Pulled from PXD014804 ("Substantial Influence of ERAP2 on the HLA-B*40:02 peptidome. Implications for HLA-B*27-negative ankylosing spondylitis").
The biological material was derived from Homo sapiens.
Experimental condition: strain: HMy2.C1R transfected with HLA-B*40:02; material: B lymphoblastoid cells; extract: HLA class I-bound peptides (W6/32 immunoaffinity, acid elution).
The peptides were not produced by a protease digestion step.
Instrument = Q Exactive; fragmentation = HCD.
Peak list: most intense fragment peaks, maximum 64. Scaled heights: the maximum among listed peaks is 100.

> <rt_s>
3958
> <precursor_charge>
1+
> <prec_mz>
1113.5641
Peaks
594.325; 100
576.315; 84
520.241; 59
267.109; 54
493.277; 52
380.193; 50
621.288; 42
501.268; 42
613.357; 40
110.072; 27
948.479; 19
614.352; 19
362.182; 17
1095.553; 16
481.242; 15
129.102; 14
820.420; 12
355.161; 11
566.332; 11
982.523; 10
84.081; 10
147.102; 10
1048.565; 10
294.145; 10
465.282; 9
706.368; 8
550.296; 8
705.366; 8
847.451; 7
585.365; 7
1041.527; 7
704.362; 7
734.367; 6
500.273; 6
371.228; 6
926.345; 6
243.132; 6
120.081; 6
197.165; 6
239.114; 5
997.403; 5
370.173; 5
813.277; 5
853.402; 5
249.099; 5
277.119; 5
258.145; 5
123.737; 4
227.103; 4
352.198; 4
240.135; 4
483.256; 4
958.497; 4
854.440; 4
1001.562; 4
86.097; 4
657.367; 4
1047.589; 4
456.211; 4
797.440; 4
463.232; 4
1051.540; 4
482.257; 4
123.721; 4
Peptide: HEIITPEQF - strong
Explained intensity: 64% | Bonds covered: 6 of 8 | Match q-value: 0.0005
Ion assignments: 86.10: immonium L/I; 110.07: immonium H; 120.08: immonium F; 227.10: internal PE; 239.11: a(2); 243.13: internal EI; 267.11: b(2); 294.15: y(2); 352.20: a(3); 355.16: internal PEQ; 380.19: b(3); 456.21: internal TPEQ; 465.28: a(4); 493.28: b(4); 520.24: y(4); 566.33: a(5); 576.32: b(5)-H2O; 594.33: b(5); 621.29: y(5); 734.37: y(6); 820.42: b(7); 847.45: y(7); 948.48: b(8); 1095.55: precursor-H2O